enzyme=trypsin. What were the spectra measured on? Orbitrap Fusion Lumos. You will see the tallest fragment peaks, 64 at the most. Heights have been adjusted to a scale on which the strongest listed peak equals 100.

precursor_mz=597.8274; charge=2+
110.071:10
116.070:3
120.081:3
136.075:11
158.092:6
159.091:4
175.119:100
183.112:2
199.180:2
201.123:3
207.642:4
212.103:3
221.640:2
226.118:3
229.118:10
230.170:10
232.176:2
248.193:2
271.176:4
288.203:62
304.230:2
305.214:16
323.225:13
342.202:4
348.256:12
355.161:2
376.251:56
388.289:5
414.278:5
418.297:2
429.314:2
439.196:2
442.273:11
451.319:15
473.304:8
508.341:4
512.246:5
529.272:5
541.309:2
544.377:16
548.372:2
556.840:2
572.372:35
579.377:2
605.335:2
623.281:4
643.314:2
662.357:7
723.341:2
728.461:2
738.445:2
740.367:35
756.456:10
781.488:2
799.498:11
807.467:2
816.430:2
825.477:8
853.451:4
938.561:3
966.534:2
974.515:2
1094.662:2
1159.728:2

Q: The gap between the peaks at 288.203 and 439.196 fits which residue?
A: Observed difference: 150.993. Matching residue: cysteine (C) with trioxidation. Residue mass: 150.994.

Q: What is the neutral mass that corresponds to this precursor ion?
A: Evaluating 2 × (m/z − 1.00728) gives 1193.640 Da.

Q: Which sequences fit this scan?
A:
* (tmtpro)-APVPSC(triox)LR (fairly confident)

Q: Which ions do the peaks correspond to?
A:
158.09: y1-NH3
175.12: y1
271.18: y2-NH3
288.20: y2
305.21: tag ion
348.26: a1
376.25: b1
439.20: y3
473.30: b2
544.38: a3
572.37: b3
623.28: y5
728.46: a5
738.45: b5-H2O
756.46: b5